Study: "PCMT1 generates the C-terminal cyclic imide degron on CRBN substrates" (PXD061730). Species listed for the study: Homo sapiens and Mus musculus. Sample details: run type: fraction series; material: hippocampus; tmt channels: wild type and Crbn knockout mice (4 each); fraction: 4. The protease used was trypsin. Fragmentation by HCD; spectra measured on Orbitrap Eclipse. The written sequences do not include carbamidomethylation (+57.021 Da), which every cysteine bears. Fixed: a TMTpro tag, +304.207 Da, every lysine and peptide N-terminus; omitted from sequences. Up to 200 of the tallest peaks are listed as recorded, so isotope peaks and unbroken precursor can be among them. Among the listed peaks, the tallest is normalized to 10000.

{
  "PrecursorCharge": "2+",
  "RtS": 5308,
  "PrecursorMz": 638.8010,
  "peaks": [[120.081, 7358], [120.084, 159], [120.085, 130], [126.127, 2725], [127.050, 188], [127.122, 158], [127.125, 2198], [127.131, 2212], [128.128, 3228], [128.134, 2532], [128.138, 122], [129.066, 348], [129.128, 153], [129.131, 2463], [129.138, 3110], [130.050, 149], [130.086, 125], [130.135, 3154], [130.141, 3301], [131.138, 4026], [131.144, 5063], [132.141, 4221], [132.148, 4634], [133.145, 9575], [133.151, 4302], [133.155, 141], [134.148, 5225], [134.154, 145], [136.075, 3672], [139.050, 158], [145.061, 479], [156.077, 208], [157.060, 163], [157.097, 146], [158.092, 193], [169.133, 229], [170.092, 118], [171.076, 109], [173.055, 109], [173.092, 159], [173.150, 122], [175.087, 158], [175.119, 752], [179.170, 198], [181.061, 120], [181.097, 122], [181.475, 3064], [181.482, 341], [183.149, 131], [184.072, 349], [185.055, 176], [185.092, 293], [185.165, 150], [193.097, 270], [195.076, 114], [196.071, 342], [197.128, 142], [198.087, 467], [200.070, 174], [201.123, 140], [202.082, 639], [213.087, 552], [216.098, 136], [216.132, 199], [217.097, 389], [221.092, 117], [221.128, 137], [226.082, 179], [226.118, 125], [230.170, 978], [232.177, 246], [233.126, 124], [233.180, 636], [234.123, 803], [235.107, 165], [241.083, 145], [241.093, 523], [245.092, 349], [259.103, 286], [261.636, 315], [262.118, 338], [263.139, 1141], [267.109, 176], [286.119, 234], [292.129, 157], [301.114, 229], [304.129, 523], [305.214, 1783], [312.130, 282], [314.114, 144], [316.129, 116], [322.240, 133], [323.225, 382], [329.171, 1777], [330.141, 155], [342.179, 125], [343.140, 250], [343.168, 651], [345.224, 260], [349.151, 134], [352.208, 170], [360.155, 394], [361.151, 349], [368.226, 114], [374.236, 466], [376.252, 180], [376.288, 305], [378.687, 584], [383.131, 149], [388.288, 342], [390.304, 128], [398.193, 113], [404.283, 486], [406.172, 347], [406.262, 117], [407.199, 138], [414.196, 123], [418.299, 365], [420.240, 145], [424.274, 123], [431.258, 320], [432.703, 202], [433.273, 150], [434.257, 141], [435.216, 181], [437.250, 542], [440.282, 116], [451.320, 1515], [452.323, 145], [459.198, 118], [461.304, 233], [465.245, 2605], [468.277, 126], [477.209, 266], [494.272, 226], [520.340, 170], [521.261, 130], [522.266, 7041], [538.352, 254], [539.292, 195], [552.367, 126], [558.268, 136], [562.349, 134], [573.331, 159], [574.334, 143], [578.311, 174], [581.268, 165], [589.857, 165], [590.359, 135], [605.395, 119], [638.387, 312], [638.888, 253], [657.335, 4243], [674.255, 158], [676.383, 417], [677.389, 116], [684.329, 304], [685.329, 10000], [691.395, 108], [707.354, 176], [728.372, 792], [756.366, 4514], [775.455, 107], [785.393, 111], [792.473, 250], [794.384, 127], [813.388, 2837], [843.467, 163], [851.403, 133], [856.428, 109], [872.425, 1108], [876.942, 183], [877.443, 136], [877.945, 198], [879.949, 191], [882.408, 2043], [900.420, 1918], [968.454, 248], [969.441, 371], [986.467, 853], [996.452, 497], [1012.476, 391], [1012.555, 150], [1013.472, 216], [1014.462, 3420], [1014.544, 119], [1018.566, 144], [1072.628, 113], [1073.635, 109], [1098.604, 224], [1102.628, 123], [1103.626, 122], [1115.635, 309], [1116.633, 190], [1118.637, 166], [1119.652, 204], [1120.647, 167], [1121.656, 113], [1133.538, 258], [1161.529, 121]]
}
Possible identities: {"CGYAGSNFP": "high, 99%"}
Modified residues: only the fixed ones
Monoisotopic mass: 1275.5879 Da
Error: -0.3 ppm
Explained intensity: 78%
Backbone bonds with an ion: 8 of 8
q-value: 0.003
Observed mass: 1275.587 Da
Ions assigned: y2+ at 263.139, b1+ at 465.245, b2+ at 522.266, b3+ at 685.329, b4+ at 756.366, b5+ at 813.388, b6+ at 900.420, b7+ at 1014.462, b8+ at 1161.529, y3-NH3+ at 360.155, b6-H2O+ at 882.408, b7-H2O+ at 996.452, a1+ at 437.250, a2+ at 494.272, a3+ at 657.335, a4+ at 728.372, a5+ at 785.393, a6+ at 872.425, a7+ at 986.467, a8+ at 1133.538, GS-H2O internal at 127.050, AG internal at 129.066, GS internal at 145.061, SN-H2O internal at 184.072, GY-CO internal at 193.097, AGS-H2O internal at 198.087, SN internal at 202.082, AGS internal at 216.098, GY internal at 221.092, NF-CO internal at 234.123, YA internal at 235.107, GSN-H2O internal at 241.093, GSN internal at 259.103, NF internal at 262.118, GYA internal at 292.129, AGSN internal at 330.141, SNF internal at 349.151, GSNF internal at 406.172, imm(F) at 120.081, imm(Y) at 136.075, cleaved tag at 305.214, reporter at 126.127, reporter at 127.122, reporter at 127.125, reporter at 127.131, reporter at 128.128, reporter at 128.134, reporter at 128.138, reporter at 129.128, reporter at 129.131, reporter at 129.138, reporter at 130.135, reporter at 130.141, reporter at 131.138, reporter at 131.144, reporter at 132.141, reporter at 132.148, reporter at 133.145, reporter at 133.151, reporter at 133.155, reporter at 134.148, reporter at 134.154